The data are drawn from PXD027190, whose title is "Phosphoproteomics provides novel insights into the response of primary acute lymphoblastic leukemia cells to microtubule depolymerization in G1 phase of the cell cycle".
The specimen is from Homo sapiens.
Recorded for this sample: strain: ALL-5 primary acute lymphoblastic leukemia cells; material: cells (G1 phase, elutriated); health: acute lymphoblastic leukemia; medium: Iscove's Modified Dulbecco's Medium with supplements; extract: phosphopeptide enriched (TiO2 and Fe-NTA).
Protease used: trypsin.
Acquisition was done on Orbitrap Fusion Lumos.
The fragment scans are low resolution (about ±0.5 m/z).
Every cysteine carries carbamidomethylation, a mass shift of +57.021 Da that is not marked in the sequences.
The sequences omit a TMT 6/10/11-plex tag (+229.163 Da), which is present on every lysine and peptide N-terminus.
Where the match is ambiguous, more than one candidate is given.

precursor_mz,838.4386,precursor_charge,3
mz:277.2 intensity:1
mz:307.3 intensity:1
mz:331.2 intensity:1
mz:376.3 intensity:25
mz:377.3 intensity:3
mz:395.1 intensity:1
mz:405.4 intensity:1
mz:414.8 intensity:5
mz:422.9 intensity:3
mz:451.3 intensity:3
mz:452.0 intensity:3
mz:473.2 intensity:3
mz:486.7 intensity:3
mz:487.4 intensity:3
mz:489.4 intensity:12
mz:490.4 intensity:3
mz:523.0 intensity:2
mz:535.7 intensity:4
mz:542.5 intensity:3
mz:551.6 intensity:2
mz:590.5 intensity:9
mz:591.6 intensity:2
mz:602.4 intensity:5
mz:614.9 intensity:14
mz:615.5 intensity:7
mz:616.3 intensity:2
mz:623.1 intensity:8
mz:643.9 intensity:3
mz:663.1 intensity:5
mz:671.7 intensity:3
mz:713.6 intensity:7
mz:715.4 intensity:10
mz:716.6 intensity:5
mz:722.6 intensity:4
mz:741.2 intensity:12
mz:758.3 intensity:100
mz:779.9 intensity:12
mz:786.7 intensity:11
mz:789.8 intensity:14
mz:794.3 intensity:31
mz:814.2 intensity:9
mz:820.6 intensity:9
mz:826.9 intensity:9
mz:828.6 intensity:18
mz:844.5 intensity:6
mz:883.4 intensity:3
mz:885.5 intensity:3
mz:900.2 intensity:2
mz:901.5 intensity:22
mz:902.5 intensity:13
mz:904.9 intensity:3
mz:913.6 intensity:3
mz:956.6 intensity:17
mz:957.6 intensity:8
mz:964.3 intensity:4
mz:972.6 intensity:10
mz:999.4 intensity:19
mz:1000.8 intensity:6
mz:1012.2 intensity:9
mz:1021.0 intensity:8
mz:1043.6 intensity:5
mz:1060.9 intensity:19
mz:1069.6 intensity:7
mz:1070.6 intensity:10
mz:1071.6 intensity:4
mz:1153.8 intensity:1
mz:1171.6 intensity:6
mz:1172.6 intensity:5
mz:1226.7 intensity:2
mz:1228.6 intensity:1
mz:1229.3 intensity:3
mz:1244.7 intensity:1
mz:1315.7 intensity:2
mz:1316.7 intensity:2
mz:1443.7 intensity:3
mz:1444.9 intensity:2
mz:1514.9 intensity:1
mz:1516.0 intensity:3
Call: TAAELLQSQGSQAGGS(ph)QTLK - 98%
Calculated mass: 2512.2940 Da | Error: -0.0 ppm | Intensity explained: 70% | Protein match: Septin-6 (SEPTIN6, Q14141) | Species: Homo sapiens | Precursor neutral mass: 2512.294 Da
Fragment matches: y1 = 376.3; y2 = 489.4; y3 = 590.5; y5 = 885.5; y7 = 999.4; y8 = 1070.6; y15²⁺ = 900.2; b1 = 331.2; b4 = 602.4; b5 = 715.4; b6 = 828.6; b9 = 1171.6; b10²⁺ = 614.9; b11 = 1315.7; b12 = 1443.7; b12²⁺ = 722.6; b13 = 1514.9; b13²⁺ = 758.3; b14²⁺ = 786.7; b19²⁺ = 1069.6; y6-H3PO4 = 844.5; y6-H3PO4²⁺ = 422.9; y7-H3PO4 = 901.5; y7-H3PO4²⁺ = 451.3; y8-H3PO4 = 972.6; y11-H3PO4 = 1244.7; y11-H3PO4²⁺ = 623.1; y14-H3PO4²⁺ = 794.3; y17-H2O²⁺ = 1012.2; b17-H3PO4²⁺ = 913.6; b18-H3PO4²⁺ = 964.3; b7 or y16²⁺ = 956.6; y17²⁺ or b19-H3PO4²⁺ = 1021.0; y1 iso1 = 377.3; y2 iso1 = 490.4; y3 iso1 = 591.6; b5 iso1 = 716.6; y7-H3PO4 iso1 = 902.5; y8 iso1 = 1071.6; b11 iso1 = 1316.7; b12 iso1 = 1444.9